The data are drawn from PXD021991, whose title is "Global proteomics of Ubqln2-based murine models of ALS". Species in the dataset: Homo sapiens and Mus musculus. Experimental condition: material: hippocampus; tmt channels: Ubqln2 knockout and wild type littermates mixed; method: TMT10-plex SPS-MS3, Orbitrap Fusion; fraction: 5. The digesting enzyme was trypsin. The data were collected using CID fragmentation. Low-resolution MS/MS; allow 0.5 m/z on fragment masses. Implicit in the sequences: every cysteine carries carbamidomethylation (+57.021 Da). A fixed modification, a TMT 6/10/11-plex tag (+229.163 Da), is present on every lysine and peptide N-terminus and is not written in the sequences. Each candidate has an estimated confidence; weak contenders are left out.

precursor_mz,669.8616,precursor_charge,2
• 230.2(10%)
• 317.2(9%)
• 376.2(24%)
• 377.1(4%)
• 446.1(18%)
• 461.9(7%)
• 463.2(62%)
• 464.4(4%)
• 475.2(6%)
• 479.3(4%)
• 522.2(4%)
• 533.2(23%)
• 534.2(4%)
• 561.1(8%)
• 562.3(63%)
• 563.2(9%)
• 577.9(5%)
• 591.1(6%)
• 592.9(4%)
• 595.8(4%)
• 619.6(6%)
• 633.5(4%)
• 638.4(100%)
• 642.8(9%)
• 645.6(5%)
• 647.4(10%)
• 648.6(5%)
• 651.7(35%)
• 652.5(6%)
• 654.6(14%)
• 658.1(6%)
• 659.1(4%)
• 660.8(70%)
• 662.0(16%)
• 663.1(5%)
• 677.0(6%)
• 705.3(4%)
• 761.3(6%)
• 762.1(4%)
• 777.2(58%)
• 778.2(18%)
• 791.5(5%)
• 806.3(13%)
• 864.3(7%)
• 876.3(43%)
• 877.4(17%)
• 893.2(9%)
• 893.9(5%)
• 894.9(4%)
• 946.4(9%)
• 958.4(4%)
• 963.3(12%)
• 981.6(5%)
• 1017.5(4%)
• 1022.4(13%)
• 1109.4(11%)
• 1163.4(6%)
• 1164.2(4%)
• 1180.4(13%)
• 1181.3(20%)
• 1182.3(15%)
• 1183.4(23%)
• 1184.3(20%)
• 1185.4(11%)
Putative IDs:
1. SESEDSVK (confidence 0.80)
2. STDEVDSK (confidence 0.20)
More than one sequence is compatible with the scan.
Ions assigned, taking the likeliest candidate:
317.2 → b1+
376.2 → y1+
377.1 → y1+ isotope
446.1 → b2+
475.2 → y2+
533.2 → b3+
534.2 → b3+ isotope
562.3 → y3+
563.2 → y3+ isotope
660.8 → prec-H2O++
777.2 → b5+
778.2 → b5+ isotope
806.3 → y5+
864.3 → b6+
963.3 → b7+
1022.4 → y7+